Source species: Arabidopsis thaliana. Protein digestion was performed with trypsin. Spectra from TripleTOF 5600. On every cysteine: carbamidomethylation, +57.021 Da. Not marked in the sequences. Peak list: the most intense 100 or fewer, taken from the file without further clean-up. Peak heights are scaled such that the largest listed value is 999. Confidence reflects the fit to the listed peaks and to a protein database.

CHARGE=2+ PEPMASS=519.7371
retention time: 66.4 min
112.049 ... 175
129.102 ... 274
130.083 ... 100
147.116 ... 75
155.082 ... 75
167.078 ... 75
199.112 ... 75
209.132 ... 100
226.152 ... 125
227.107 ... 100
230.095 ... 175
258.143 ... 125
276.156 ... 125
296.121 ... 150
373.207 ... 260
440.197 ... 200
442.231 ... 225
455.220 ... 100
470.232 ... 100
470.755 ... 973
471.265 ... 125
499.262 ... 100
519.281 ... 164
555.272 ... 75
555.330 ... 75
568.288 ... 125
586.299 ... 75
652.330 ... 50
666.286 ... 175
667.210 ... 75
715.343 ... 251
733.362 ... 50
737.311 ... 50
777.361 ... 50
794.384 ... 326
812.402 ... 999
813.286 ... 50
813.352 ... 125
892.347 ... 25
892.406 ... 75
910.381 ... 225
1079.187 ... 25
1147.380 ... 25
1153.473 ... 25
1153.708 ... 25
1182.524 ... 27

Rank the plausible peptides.
1) KPCLS[+79.9663]PEK | 0.99

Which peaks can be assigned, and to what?
812.402 (y7-H3PO4), 470.755 (precursor-H3PO4 2+), 794.384 (b7-H3PO4), 129.102 (y1-H2O), 373.207 (y3), 715.343 (y6-H3PO4), 442.231 (y4-H3PO4), 910.381 (y7), 568.288 (b5-H3PO4), 226.152 (b2), 258.143 (y2-H2O), 276.156 (y2), 209.132 (b2-NH3), 499.262 (b4), 147.116 (y1), 892.347 (b7)

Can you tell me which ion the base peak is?
Assignment for m/z 812.402: y7-H3PO4, i.e. the last 7 residues (PCLSPEK), charge 1+ after loss of phosphoric acid.

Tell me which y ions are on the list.
y1, y2, y3 and y7.